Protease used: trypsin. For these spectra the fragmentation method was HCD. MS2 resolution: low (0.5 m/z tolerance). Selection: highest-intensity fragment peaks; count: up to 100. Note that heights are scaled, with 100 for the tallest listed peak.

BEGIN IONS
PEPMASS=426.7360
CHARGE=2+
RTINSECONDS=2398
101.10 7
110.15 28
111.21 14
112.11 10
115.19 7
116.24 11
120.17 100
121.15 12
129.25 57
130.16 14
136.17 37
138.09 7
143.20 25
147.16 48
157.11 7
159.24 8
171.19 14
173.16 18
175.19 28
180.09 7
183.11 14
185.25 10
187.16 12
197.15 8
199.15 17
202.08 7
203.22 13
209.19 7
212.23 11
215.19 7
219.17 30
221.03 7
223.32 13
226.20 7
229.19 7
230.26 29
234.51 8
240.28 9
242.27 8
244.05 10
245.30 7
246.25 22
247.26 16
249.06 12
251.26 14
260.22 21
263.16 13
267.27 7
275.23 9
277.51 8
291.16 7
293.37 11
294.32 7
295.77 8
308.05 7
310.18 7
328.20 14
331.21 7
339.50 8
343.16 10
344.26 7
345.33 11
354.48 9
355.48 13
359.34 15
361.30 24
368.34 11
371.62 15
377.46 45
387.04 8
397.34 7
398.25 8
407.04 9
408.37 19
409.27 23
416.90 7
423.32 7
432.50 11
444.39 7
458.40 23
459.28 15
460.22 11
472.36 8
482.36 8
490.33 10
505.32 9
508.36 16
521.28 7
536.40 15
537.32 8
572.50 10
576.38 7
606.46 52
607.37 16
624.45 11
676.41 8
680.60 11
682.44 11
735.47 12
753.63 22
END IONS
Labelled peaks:
y1 +K 147.16
y2 +V 246.25
y4 +QM 505.32
y5 +T 606.46
y6 +F 753.63
b2 +VF 247.26
y1-H2O 129.25
y3-H2O 359.34
y6-H2O 735.47
a2 219.17
y3 or y6^2 377.46
F immonium 120.17
Proposed peptide: VFTQMVK - firm, 99%
Taxon: Deinococcus radiodurans
Order not fixed by the main ion series: Q4-M5